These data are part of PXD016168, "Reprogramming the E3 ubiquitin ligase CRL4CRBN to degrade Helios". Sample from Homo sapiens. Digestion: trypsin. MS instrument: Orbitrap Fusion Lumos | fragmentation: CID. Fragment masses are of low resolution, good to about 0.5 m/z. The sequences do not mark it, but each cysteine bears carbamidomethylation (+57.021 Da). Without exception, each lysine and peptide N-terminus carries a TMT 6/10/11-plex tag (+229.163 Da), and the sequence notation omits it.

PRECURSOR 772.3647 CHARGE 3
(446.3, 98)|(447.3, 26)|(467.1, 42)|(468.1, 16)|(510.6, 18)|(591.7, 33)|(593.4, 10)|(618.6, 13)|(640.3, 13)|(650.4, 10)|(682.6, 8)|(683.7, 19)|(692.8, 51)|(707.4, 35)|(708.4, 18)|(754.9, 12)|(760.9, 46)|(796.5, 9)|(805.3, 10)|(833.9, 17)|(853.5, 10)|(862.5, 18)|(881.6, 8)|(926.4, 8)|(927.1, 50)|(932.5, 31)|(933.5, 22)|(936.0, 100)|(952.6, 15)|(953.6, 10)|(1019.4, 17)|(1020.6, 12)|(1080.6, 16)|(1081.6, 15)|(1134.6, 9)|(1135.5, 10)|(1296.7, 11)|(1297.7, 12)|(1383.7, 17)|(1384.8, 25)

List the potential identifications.
TAFGTSSAQTDSPQGGM[+15.9949]PSSR, firm

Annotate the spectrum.
446.3 y4; 692.8 b12^2; 467.1 y9^2; 707.4 b5 or y7; 591.7 b10^2; 932.5 y9; 447.3 y4 iso1; 933.5 y9 iso1; 510.6 y10^2; 833.9 b15^2; 1383.7 b12; 1019.4 y10; 1080.6 b9; 952.6 b8; 618.6 y12^2; 1020.6 y10 iso1; 1296.7 b11; 805.3 y16^2 or b14^2; 953.6 b8 iso1; 593.4 y5; 650.4 y6; 1134.6 y11; 682.6 y13^2; 926.4 b17-H2O^2; 881.6 b7

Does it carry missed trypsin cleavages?
Zero missed sites.